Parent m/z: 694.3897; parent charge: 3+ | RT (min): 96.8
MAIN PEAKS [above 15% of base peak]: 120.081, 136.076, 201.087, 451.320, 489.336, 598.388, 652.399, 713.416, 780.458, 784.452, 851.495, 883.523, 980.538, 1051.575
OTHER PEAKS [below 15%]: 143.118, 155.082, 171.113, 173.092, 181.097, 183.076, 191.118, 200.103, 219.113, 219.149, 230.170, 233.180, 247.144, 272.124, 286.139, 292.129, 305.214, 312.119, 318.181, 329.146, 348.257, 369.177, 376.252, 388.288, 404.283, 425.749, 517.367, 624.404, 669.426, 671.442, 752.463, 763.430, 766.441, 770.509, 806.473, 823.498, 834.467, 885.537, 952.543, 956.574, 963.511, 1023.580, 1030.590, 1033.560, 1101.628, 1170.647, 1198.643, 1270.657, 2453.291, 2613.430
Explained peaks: b4 = 780.458, b5 = 851.495, b3 = 652.399, y4 = 784.452, b2 = 489.336, b6 = 980.538, b7 = 1051.575, imm. F = 120.081, y2 = 598.388, y3 = 713.416, y1 = 451.320, imm. Y = 136.076, y5 = 883.523, int. AE = 201.087, b1 = 376.252, int. YQ = 292.129, int. AEA = 272.124, int. FV-CO = 219.149, b8 = 1198.643, y6 = 1030.590, a4 = 752.463, whole tag = 305.214, b5-NH3 = 834.467, int. QAE = 329.146, int. AF = 219.113, int. FV = 247.144, a3 = 624.404, a6 = 952.543, y4-H2O = 766.441, int. VAD = 286.139, int. AE-CO = 173.092, b6-NH3 = 963.511, int. AF-CO = 191.118, int. AE-H2O = 183.076, a1 = 348.257, int. VA-CO = 143.118, a8 = 1170.647, y7 = 1101.628, a7 = 1023.580, b4-NH3 = 763.430, int. QA = 200.103, int. AFV = 318.181, int. VA = 171.113, b7-H2O = 1033.560, a5 = 823.498
Putative IDs:
#1 (tmtpro)-ALYQAEAFVADFK(tmtpro) | confident, 99%
Modified residues: a TMTpro tag on the N-terminus and a TMTpro tag on K13; Molecular formula: C86[13C]14H151N17[15N]4O26; Theoretical neutral mass: 2080.1490 Da; Mass error: -0.8 ppm; Backbone bonds with an ion: 12 of 12
Likely interfering peptide: (tmtpro)-VLPGVDALSNV/2 at m/z 694.41, with b2 = 517.367, b4 = 671.442, b5 = 770.509, b6 = 885.537, b7 = 956.574

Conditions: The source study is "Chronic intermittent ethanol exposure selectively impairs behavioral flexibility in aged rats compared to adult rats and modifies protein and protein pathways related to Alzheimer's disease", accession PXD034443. The sample was taken from Rattus norvegicus. Conditions of this sample: material: hippocampus; time: aged (70 weeks old at start); tmt mix: ethanol gavage and water gavage rats; fraction: 7. Digest: trypsin. The instrument was Q Exactive HF.